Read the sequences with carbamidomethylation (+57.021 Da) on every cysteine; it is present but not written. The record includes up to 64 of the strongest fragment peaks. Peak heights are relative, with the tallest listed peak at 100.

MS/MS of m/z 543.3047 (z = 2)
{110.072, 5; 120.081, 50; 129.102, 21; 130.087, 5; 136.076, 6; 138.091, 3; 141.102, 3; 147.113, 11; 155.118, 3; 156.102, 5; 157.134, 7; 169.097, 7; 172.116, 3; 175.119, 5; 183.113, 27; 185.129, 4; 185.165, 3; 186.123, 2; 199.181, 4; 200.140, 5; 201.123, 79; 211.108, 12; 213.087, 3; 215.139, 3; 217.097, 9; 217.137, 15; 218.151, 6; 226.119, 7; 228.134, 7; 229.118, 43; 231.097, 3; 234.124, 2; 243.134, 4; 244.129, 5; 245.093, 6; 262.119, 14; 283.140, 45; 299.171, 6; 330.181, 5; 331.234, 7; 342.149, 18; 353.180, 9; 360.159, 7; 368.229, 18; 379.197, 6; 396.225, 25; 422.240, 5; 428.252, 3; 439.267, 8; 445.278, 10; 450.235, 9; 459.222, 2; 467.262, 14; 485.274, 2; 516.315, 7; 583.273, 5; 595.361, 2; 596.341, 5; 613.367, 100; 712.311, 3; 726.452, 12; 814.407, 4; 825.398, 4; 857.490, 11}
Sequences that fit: {"EVMLPANLAK": "confident, 99%"}
Mods: none; Formula: C48H84N12O14S; Monoisotopic mass: 1084.5951 Da; Matched intensity: 64%; Bonds covered: 8 of 9; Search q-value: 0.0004
Marked peaks:
147.11 y(1)
218.15 y(2)
331.23 y(3)
445.28 y(4)
516.32 y(5)
613.37 y(6)
726.45 y(7)
857.49 y(8)
229.12 b(2)
360.16 b(3)
129.10 y(1)-H2O
130.09 y(1)-NH3
200.14 y(2)-H2O
428.25 y(4)-NH3
596.34 y(6)-NH3
211.11 b(2)-H2O
342.15 b(3)-H2O
201.12 a(2)
141.10 int(PA-CO)
157.13 int(LA-CO)
169.10 int(PA)
185.13 int(LA)
228.13 int(NL)
283.14 int(PAN)
299.17 int(ANL)
396.23 int(LPAN)
467.26 int(PANLA)

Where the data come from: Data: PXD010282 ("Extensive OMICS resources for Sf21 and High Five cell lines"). The study's record names Spodoptera frugiperda and Trichoplusia ni. The sample: strain: Sf21; material: cells; extract: tryptic peptides, high pH reversed-phase prefractionated; method: MaxQuant Andromeda peak list, HCD FTMS. The proteins were cleaved with trypsin. The software merged each recognised isotope cluster into one peak at charge 1.